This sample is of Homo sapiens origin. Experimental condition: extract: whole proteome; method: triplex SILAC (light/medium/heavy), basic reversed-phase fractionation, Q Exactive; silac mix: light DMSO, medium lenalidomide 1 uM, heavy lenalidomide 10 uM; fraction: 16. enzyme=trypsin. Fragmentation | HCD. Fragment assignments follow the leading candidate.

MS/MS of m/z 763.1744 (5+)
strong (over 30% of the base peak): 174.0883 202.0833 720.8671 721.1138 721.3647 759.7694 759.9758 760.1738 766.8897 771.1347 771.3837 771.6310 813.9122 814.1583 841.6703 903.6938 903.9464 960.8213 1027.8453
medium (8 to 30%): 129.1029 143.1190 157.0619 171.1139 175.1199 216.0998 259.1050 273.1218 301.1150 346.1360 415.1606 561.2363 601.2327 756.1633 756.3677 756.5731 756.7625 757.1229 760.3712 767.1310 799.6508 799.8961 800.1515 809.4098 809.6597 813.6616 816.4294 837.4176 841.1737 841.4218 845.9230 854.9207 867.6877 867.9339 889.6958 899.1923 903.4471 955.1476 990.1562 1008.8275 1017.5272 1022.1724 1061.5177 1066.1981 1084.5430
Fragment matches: 175.12 is y_1, 1061.52 is y_8, 766.89 is y_12^2, 816.43 is y_13^2, 960.82 is y_25^3, 1008.83 is y_27^3, 1027.85 is y_28^3, 1084.54 is y_30^3, 202.08 is b_2, 259.11 is b_3, 346.14 is b_4, 561.24 is b_6, 415.16 is b_5-18, 601.23 is b_7-17, 174.09 is a_2, 759.77 is prec-17^5, 273.12 is internal SQG, 759.98 is prec-17^5 M+1, 760.17 is prec-17^5 M+2, 760.37 is prec-17^5 M+3
First choice: NSGSSQGLGGSPGSHSHTTMANKVETLKEEEEELKR [highly likely, 90%]
Modifications: none
Chemical formula: C155H255N49O61S
Monoisotopic mass: 3810.8079 Da
Precursor mass error: +7.3 ppm
Observed mass: 3810.836 Da
Order not fixed by the main ion series: N1-S2, S5-Q6, G7-L8, G10-S11, P12-K23, E25-K28, E29-K35